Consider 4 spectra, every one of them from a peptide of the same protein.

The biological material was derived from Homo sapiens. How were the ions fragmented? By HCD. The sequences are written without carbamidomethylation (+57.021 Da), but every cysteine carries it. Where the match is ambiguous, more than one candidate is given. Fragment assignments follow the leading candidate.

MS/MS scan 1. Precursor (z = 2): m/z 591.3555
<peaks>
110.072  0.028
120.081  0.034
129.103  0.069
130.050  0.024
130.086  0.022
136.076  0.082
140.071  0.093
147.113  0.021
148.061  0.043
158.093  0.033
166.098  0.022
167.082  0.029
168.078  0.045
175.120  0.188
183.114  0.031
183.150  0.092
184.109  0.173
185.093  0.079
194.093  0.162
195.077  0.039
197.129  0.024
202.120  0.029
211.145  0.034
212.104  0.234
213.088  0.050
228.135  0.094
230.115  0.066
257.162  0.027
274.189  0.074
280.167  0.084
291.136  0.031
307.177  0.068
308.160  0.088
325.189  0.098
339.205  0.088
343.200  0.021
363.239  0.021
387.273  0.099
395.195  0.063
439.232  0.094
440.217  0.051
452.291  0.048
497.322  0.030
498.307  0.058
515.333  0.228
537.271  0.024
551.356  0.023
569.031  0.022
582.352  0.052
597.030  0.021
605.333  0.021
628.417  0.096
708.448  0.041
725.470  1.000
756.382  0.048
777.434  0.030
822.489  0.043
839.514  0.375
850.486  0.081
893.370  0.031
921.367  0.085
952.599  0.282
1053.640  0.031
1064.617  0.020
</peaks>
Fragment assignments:
* 158.093 = y1-NH3
* 175.120 = y1
* 183.150 = internal PI-CO
* 202.120 = a2
* 211.145 = internal PI
* 212.104 = b2-H2O
* 213.088 = b2-NH3
* 228.135 = internal IN
* 230.115 = b2
* 257.162 = y2-NH3
* 274.189 = y2
* 325.189 = b3-H2O
* 339.205 = internal PIQ
* 343.200 = b3
* 363.239 = y6²⁺
* 387.273 = y3
* 439.232 = b4-H2O
* 440.217 = b4-NH3
* 452.291 = internal PIQI
* 497.322 = y4-H2O
* 498.307 = y4-NH3
* 515.333 = y4
* 537.271 = b5-NH3
* 551.356 = internal PIQIV
* 582.352 = precursor-H2O²⁺
* 628.417 = y5
* 708.448 = y6-NH3
* 725.470 = y6
* 777.434 = b7-H2O
* 822.489 = y7-NH3
* 839.514 = y7
* 952.599 = y8
* 1053.640 = y9
Candidate sequences: {"QTINPIQIVR": "99%"}

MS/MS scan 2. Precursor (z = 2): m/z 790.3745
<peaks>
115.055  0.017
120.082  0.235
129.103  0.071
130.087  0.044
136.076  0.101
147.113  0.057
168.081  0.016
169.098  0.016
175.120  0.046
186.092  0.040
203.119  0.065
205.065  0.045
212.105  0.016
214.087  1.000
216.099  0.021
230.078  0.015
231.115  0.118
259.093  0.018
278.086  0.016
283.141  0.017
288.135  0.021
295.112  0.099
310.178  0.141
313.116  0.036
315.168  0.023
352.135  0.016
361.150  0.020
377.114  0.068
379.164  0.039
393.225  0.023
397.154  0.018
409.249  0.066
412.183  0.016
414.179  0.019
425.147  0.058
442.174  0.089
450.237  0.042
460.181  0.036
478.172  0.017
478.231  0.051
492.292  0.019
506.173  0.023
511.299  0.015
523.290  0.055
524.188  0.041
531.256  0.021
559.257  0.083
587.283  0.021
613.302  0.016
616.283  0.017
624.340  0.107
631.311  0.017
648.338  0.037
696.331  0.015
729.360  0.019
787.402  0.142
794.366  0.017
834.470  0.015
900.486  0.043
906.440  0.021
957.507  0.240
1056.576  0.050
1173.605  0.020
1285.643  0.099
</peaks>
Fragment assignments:
* 120.082 = immonium F
* 129.103 = y1-H2O
* 130.087 = y1-NH3
* 136.076 = immonium Y
* 147.113 = y1
* 230.078 = internal GGD
* 231.115 = b2-CH4SO
* 288.135 = b3-CH4SO
* 295.112 = b2
* 310.178 = y2
* 315.168 = internal TNV
* 352.135 = b3
* 361.150 = internal YTN-H2O
* 377.114 = internal M(ox)GGD
* 379.164 = internal YTN
* 409.249 = y3
* 460.181 = b5-CH4SO
* 478.231 = internal YTNV
* 506.173 = b5-H2O
* 523.290 = y4
* 524.188 = b5
* 559.257 = b6-CH4SO
* 624.340 = y5
* 729.360 = b8-CH4SO
* 787.402 = y6
* 900.486 = y7
* 957.507 = y8
* 1056.576 = y9
* 1285.643 = y12
Candidate sequences: {"FM(ox)GGDVGIYTNVYK": "90%"}

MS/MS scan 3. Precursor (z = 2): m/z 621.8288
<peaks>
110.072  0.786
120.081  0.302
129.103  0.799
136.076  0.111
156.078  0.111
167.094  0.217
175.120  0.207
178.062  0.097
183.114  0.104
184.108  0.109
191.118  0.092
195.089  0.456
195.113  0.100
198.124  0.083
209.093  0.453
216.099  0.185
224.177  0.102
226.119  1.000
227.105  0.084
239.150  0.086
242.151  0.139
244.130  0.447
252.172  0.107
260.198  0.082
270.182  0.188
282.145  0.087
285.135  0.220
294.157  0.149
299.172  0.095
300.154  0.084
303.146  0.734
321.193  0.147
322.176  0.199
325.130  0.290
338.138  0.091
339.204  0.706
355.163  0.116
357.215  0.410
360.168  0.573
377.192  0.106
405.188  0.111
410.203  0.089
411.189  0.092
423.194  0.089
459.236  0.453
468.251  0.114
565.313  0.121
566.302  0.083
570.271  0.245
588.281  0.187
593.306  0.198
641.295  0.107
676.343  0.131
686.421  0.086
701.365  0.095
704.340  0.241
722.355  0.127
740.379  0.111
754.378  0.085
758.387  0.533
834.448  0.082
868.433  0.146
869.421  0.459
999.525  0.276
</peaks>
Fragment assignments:
* 110.072 = immonium H
* 120.081 = immonium F
* 167.094 = internal GH-CO
* 195.089 = internal GH
* 226.119 = b2-H2O
* 227.105 = b2-NH3
* 242.151 = internal LQ
* 244.130 = b2
* 285.135 = y2-H2O
* 294.157 = internal VGH
* 299.172 = internal LQG
* 303.146 = y2
* 339.204 = b3-H2O
* 357.215 = b3
* 360.168 = y3
* 459.236 = y4
* 468.251 = b4-NH3
* 570.271 = y5-H2O
* 588.281 = y5
* 701.365 = y6
* 740.379 = y7-H2O
* 758.387 = y7
* 868.433 = y8-H2O
* 869.421 = y8-NH3
* 999.525 = y9
Candidate sequences: {"DKLQGIEVGHF": "99%"}

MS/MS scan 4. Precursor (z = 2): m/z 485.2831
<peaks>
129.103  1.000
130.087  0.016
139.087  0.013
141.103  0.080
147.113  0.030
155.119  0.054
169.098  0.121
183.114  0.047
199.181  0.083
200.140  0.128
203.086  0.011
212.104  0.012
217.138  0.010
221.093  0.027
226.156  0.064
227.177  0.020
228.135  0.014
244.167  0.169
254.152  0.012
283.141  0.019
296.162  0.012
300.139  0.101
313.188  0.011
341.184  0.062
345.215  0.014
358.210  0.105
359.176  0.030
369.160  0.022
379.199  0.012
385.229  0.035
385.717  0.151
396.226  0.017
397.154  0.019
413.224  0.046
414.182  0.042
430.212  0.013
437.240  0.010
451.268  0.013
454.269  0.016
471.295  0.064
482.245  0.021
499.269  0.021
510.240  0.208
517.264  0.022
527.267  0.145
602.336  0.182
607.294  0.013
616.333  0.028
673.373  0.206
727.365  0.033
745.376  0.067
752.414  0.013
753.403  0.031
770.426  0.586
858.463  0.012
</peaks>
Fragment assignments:
* 129.103 = y1-H2O
* 130.087 = y1-NH3
* 141.103 = internal PA-CO
* 147.113 = y1
* 169.098 = internal PA
* 183.114 = b2-NH3
* 200.140 = b2
* 203.086 = internal AM
* 212.104 = internal NP
* 226.156 = y2-H2O
* 228.135 = internal LN
* 244.167 = y2
* 300.139 = internal PAM
* 341.184 = y3-NH3
* 358.210 = y3
* 359.176 = internal MLN
* 385.717 = y7²⁺
* 413.224 = internal PAML
* 430.212 = internal AMLN
* 454.269 = y4-NH3
* 471.295 = y4
* 482.245 = b5-NH3
* 499.269 = b5
* 527.267 = internal PAMLN
* 602.336 = y5
* 673.373 = y6
* 753.403 = y7-NH3
* 770.426 = y7
Candidate sequences: {"AKPAMLNPK": "99%"}

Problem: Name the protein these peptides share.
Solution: Probable inactive serine protease 37 (PRSS37, A4D1T9).

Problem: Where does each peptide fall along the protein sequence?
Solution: QTINPIQIVR (78-87), AKPAMLNPK (106-114), DKLQGIEVGHF (200-210), FMGGDVGIYTNVYK (210-223).

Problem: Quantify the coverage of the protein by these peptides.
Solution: The peptides cover 43 of the 235 residues, i.e. 18%.